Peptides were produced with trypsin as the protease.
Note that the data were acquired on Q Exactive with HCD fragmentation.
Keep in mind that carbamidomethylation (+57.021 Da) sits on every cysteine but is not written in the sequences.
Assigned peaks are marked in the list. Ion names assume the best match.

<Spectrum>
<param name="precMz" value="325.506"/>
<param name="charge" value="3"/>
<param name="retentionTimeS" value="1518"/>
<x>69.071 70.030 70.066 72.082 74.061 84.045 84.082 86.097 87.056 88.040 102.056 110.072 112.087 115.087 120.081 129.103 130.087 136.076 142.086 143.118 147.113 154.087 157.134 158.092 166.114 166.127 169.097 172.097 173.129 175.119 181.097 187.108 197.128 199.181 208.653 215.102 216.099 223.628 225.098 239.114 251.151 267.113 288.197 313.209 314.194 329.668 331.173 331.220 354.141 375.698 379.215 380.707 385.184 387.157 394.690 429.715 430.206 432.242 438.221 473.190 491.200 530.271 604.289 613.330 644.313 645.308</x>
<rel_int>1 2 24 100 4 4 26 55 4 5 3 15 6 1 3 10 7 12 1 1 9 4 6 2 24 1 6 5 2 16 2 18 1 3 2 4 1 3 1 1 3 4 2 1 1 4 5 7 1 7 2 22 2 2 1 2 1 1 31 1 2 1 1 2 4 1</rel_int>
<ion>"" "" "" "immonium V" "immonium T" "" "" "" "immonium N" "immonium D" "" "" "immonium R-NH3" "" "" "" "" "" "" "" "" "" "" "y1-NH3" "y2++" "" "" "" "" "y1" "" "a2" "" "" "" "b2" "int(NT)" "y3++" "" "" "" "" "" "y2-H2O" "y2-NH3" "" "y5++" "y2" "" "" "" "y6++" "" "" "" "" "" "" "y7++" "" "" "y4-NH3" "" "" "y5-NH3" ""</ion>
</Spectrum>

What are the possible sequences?
VDVNTDRR
Probability: 99%

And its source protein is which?
45 kDa calcium-binding protein (Sdf4, Q61112), residues 109 to 116.

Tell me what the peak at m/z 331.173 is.
What appears at m/z 331.173 is y5++, namely the last 5 residues (NTDRR), charge 2+.

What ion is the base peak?
The ion observed at m/z 72.082 is immonium V. It represents the immonium ion of valine.

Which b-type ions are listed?
b2.